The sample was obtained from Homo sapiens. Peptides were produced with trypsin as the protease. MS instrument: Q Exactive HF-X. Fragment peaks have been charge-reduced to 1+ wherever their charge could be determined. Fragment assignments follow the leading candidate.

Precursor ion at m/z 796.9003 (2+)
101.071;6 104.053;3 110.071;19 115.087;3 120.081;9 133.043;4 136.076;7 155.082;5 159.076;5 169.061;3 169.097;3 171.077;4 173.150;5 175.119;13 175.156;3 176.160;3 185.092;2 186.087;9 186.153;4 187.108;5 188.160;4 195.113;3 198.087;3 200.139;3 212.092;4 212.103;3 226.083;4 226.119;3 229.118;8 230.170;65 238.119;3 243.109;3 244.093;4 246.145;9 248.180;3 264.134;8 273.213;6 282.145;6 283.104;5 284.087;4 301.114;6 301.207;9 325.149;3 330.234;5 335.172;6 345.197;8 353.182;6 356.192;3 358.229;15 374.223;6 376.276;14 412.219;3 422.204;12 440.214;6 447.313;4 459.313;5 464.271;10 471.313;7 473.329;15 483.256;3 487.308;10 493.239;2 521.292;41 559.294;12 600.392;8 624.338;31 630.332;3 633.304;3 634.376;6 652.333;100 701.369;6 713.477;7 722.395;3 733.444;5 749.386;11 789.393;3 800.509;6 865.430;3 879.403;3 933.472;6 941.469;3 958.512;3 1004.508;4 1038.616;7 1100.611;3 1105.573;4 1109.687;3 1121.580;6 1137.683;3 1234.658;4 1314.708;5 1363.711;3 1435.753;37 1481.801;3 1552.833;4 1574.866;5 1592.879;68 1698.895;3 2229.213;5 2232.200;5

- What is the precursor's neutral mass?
  Result 1591.786 Da; calc: (m/z − 1.00728) × 2.

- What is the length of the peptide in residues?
  A total of 14 residues.

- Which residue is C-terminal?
  Leucine or isoleucine, written L/I.

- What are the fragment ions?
  246.15 = y2 +NL, 941.47 = y10, 301.21 = b1 +(tmt)-A, 464.27 = b2 +Y, 521.29 = b3 +G, 652.33 = b4 +M, 749.39 = b5 +P, 933.47 = b7 +PS, 1004.51 = b8 +A, 229.12 = y2-NH3, 356.19 = y3-H2O, 273.21 = a1, 624.34 = a4, 264.13 = internal-PPS-H2O, 282.15 = internal-PPS, 353.18 = internal-PPSA, 440.21 = internal-PPSAS, 101.07 = Imm-Q, 104.05 = Imm-M, 136.08 = Imm-Y, 230.17 = tag ion

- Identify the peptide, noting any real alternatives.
  1) (tmt)-AYGMPPSASAGQNL, confident